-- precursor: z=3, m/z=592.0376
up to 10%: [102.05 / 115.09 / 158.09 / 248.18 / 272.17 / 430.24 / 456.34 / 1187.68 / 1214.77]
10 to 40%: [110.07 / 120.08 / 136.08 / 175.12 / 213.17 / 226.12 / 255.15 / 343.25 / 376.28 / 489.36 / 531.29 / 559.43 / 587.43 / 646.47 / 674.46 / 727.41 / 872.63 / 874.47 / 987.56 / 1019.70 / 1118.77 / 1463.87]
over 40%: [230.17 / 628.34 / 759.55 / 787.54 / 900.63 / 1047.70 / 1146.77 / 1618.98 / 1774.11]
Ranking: {"(+229.16)-K(+229.16)SILFVPTSAPR": "confident, 99%"}
PTMs: a TMT 6/10/11-plex tag on the N-terminus and a TMT 6/10/11-plex tag on K1 | Precursor mass error: -0.5 ppm | Explained intensity: 76% | Cleavages seen: 10 of 11 | Source protein: Endoplasmin (HSP90B1, P14625) | Species: Homo sapiens | Observed mass: 1773.091 Da | Peptide ends: one end was not made by the enzyme | Stretches of unproven order: S9-A10
Explained peaks: 120.08 = imm. F | 158.09 = y1-NH3 | 175.12 = y1 | 230.17 = cleaved tag | 255.15 = y2-NH3 | 272.17 = y2 | 430.24 = y4 | 531.29 = y5 | 559.43 = a1 | 587.43 = b1 | 628.34 = y6 | 646.47 = a2 | 674.46 = b2 | 727.41 = y7 | 759.55 = a3 | 787.54 = b3 | 872.63 = a4 | 874.47 = y8 | 900.63 = b4 | 987.56 = y9 | 1019.70 = a5 | 1047.70 = b5 | 1118.77 = a6 | 1146.77 = b6 | 1187.68 = y11 | 1774.11 = prec

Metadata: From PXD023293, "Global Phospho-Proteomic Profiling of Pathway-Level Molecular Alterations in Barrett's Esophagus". The sample originates from Homo sapiens. The sample: material: esophageal biopsy; multiplexed: Barrett's esophagus, paired adjacent normal and non-Barrett's control biopsies. The protease here was trypsin. These spectra were measured on Q Exactive HF-X. Note that fragments of known charge are reported as if singly charged.